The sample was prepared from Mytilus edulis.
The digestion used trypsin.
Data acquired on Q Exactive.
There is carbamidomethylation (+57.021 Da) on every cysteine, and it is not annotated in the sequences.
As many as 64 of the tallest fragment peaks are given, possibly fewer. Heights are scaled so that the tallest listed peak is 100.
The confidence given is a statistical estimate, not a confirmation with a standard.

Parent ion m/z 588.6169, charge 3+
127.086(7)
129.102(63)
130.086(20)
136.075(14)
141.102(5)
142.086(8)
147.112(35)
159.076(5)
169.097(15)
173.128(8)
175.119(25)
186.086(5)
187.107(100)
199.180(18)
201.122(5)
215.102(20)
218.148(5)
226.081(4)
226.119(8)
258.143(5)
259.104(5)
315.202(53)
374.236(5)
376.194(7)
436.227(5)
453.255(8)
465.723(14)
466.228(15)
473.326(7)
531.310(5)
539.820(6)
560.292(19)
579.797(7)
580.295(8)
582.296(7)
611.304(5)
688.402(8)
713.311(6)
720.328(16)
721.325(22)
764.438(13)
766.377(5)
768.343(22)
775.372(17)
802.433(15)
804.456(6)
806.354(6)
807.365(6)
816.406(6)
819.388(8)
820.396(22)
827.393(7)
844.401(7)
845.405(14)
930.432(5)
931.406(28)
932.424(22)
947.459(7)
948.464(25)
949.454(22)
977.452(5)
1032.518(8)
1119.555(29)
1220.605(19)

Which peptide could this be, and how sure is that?
DVGSNATSTENKADNLK
Certainty: confident, 99%

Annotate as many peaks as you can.
129.102 y1-H2O, 130.086 y1-NH3, 147.112 y1, 187.107 a2, 215.102 b2, 259.104 internal-GSN, 374.236 y3, 560.292 y10++, 688.402 y6, 766.377 y15-H2O++, 775.372 y15++, 802.433 y7, 816.406 y16-NH3++, 1032.518 y9, 1119.555 y10, 1220.605 y11

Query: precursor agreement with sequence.
The calculated m/z comes out at 588.6184, for an error of -2.5 ppm.